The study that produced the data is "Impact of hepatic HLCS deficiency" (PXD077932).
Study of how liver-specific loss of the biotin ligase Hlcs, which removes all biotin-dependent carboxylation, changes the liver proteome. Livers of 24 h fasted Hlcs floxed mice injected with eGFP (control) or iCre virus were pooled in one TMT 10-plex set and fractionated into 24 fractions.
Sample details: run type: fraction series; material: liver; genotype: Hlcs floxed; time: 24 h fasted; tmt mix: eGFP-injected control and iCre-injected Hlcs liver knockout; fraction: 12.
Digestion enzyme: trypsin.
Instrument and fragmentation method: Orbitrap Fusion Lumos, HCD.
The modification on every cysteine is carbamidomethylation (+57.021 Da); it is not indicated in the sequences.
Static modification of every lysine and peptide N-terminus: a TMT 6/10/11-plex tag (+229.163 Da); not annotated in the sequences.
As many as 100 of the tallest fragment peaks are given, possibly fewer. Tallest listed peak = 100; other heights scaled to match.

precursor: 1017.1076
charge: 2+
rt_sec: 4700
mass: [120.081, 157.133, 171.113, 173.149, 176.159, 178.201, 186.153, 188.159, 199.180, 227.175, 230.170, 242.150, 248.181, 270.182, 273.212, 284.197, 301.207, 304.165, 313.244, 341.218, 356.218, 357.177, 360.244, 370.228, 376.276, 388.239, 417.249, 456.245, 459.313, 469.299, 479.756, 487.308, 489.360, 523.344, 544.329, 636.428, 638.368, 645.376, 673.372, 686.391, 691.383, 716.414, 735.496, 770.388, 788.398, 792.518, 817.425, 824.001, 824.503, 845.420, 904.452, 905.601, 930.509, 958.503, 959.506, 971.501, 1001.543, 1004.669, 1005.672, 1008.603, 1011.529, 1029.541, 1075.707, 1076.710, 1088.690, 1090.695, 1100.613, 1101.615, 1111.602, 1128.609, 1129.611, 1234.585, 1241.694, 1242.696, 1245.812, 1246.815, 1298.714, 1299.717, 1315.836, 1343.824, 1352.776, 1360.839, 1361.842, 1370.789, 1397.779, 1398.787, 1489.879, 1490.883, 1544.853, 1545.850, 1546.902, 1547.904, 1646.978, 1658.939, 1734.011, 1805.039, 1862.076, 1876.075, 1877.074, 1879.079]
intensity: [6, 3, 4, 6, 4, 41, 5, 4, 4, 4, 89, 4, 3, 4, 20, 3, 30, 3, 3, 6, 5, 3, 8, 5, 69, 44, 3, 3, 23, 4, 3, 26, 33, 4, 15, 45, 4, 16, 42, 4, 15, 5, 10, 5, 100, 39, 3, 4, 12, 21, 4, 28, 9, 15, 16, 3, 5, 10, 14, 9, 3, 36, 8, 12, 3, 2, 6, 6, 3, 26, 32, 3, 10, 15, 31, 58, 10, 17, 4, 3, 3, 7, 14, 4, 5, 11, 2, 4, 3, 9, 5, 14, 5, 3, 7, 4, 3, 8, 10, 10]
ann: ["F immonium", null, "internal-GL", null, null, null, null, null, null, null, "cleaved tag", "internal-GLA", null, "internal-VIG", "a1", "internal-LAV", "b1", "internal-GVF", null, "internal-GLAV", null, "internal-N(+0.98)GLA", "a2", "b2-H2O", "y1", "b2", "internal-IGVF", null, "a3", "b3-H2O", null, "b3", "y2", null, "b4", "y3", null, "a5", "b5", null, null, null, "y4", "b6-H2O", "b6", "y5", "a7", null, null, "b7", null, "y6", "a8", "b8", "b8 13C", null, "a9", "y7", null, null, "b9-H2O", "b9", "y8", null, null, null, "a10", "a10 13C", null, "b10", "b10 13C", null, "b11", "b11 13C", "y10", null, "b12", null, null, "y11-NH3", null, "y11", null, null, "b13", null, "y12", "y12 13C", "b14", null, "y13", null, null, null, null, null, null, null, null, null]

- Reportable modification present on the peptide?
  Yes. To report: deamidation on N6.

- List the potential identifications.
  ASVGEN(+0.98)GLAVIGVFLK [99%]

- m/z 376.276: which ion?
  The ion y1 gives the peak at m/z 376.276; it corresponds to the last residue (K), charge 1+.

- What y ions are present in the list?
  y1, y2, y3, y4, y5, y6, y7, y8, y10, y11, y12 and y13.

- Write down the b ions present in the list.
  b1, b2, b3, b4, b5, b6, b7, b8, b9, b10, b11, b12, b13 and b14.